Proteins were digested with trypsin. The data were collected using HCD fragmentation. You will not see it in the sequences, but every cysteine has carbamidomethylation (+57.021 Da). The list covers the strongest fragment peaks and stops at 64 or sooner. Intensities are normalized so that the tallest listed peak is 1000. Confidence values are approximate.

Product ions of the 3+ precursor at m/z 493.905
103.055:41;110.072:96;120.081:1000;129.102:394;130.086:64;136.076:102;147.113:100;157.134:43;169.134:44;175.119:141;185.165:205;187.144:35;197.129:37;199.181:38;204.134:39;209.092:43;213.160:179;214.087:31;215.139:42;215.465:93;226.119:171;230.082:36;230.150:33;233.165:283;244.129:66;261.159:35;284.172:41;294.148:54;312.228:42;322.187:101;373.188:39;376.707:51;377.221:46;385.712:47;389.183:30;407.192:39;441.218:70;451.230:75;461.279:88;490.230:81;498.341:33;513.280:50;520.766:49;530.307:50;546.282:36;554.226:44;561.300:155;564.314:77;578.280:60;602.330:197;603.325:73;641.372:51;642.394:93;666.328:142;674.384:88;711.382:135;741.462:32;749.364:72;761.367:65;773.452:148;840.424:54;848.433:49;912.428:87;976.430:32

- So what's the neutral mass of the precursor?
  Mass (neutral) 1478.693 Da, computed as (m/z − 1.00728) × 3.

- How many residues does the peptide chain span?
  The peptide has 11 residues.

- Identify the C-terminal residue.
  Lysine, K.

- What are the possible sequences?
  FLDKYM(+15.99)PQFM(+15.99)K (almost certain)

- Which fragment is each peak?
  147.113 is y(1)+, 294.148 is y(2)+, 441.218 is y(3)+, 666.328 is y(5)+, 407.192 is y(6)++, 976.430 is y(7)+, 261.159 is b(2)+, 129.102 is y(1)-H2O+, 130.086 is y(1)-NH3+, 230.150 is y(2)-CH4SO+, 377.221 is y(3)-CH4SO+, 602.330 is y(5)-CH4SO+, 749.364 is y(6)-CH4SO+, 912.428 is y(7)-CH4SO+, 244.129 is b(4)-NH3++, 233.165 is a(2)+, 373.188 is PQF internal, 554.226 is DKYM(+15.99) internal, 120.081 is immonium F, 136.076 is immonium Y
Looks chimeric with: LRENKEFLEFR (3+), giving 175.119 is y(1)+, 322.187 is y(2)+, 451.230 is y(3)+, 513.280 is b(4)+, 564.314 is y(4)+, 641.372 is b(5)+, 711.382 is y(5)+, 840.424 is y(6)+